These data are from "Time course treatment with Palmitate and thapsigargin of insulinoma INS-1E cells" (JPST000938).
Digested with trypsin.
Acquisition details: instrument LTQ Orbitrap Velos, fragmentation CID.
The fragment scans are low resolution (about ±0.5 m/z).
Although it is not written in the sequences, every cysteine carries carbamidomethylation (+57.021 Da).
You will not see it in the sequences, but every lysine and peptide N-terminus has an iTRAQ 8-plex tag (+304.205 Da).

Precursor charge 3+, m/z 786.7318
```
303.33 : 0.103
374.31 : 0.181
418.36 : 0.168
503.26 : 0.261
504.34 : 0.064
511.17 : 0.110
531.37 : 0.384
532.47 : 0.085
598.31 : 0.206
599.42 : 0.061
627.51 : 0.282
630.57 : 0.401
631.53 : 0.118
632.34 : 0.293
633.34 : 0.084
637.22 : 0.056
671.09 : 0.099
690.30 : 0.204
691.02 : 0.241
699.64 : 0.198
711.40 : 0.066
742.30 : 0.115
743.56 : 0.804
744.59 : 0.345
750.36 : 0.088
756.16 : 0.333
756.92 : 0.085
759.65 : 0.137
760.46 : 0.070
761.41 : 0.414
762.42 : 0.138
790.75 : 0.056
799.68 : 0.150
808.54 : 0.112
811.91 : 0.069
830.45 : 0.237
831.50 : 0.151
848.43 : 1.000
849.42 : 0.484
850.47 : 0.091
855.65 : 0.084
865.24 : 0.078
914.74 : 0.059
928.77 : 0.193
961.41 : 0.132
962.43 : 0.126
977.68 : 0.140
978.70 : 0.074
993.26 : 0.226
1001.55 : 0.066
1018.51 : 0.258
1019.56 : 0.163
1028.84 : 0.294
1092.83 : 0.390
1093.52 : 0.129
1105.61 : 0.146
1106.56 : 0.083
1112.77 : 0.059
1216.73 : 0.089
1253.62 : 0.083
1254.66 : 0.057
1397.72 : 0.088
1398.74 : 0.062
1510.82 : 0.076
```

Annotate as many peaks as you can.
y2: 303.33
y3: 374.31
b1: 418.36
y4: 503.26
y4 M+1: 504.34
b2: 531.37
b2 M+1: 532.47
b8++: 627.51
b3: 630.57
b3 M+1: 631.53
y5: 632.34
y5 M+1: 633.34
b9++: 671.09
b10++: 699.64
b4: 743.56
b4 M+1: 744.59
b11++: 756.16
y6: 761.41
y6 M+1: 762.42
b12-H2O++: 790.75
b12++: 799.68
y14++: 808.54
b5 or y7-H2O: 830.45
y7: 848.43
y7 M+1: 849.42
y15++: 865.24
y16++: 914.74
b14++: 928.77
y8: 961.41
b6: 977.68
b6 M+1: 978.70
b15++: 993.26
y9-NH3: 1001.55
y9: 1018.51
y9 M+1: 1019.56
b16++: 1028.84
b17++: 1092.83
y10: 1105.61
y10 M+1: 1106.56
b8: 1253.62
b8 M+1: 1254.66
b10: 1397.72
b10 M+1: 1398.74
b11: 1510.82

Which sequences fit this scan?
LIVISM(+15.99)M(+15.99)ESGLSEEEAQR
Estimated confidence: confident, 99%